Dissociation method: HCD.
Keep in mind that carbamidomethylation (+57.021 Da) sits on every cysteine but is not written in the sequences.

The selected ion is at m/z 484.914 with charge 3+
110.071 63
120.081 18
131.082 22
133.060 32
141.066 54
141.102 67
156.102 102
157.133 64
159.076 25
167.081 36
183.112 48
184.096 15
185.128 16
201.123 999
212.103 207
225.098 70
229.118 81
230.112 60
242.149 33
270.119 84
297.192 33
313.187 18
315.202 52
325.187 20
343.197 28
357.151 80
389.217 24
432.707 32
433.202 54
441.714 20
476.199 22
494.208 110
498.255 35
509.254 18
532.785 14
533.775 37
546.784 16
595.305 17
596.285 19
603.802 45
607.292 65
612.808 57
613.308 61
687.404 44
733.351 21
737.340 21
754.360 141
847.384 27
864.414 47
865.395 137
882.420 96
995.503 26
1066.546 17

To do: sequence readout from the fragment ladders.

Precursor neutral mass is 1451.720 Da (m/z 484.914, charge state 3+).

From the C-terminus, the y series, with water plus one proton (19.018) as its origin:
y1 133.060: +114.042 = N
y2 270.119: +137.059 = H
y3 357.151: +87.032 = S
y4 494.208: +137.057 = H
y5 607.292: +113.084 = L/I
y6 754.360: +147.068 = F
y7 882.420: +128.060 = Q
y8 995.503: +113.083 = L/I
y9 1066.546: +71.043 = A
Remaining mass between the last y ion and MH+: 386.18 = a gap of unknown composition

Combined: <386.18>ALQFLHSHN. These steps give only the mass of each gap. L is written for L/I.

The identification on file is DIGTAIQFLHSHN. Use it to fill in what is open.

Gap 386.18 -> DIGT (386.180)
Peptide mass: 1451.716 Da (calculated).

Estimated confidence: 99%
Explained peaks: [(110.071, "imm H"), (120.081, "imm F"), (131.082, "int. GT-CO"), (133.060, "y1"), (141.066, "int. GT-H2O"), (157.133, "int. AI-CO"), (159.076, "int. GT"), (185.128, "int. AI"), (201.123, "a2"), (212.103, "int. GTA-H2O"), (225.098, "int. HS"), (229.118, "b2"), (230.112, "int. GTA"), (242.149, "int. IQ"), (270.119, "y2"), (313.187, "int. AIQ"), (343.197, "int. IGTA"), (357.151, "y3"), (389.217, "int. IQF"), (432.707, "y7-H2O++"), (433.202, "y7-NH3++"), (441.714, "y7++"), (476.199, "y4-H2O"), (494.208, "y4"), (498.255, "y8++"), (533.775, "y9++"), (603.802, "y11-H2O++"), (607.292, "y5"), (612.808, "y11++"), (613.308, "y11++ iso1"), (737.340, "y6-NH3"), (754.360, "y6"), (864.414, "y7-H2O"), (865.395, "y7-NH3"), (882.420, "y7"), (995.503, "y8"), (1066.546, "y9")]